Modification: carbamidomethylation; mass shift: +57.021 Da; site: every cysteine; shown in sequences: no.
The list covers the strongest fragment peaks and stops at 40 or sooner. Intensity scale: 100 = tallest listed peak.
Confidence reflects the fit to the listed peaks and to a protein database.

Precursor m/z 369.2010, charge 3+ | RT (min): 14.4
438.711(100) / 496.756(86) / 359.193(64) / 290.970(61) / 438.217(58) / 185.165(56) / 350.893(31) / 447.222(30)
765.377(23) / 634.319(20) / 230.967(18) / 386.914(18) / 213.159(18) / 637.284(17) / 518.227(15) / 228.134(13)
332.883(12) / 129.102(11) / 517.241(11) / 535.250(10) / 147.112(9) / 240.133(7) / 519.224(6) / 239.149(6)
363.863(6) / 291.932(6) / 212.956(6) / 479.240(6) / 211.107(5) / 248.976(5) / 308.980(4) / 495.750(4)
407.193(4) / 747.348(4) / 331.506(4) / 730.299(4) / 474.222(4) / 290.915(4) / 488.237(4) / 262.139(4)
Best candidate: IVQKYDPDK - high
Chemical formula: C50H80N12O16; Calculated mass: 1104.5815 Da; Intensity explained: 66%
Fragment matches:
| m/z | ion |
|---|---|
| 129.102 | y1-18 |
| 147.112 | y1 |
| 185.165 | a2 |
| 213.159 | b2 |
| 228.134 | int VQ |
| 262.139 | y2 |
| 331.506 | y8^3 |
| 359.193 | y3 |
| 407.193 | int KYD |
| 438.217 | y7-18^2 |
| 438.711 | y7-17^2 |
| 447.222 | y7^2 |
| 474.222 | y4 |
| 488.237 | y8-17^2 |
| 496.756 | y8^2 |
| 535.250 | int QKYD |
| 637.284 | y5 |
| 765.377 | y6 |

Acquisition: Recorded for this sample: run type: standard. Tandem mass spectra were obtained by HCD. Origin: chemical peptide synthesis.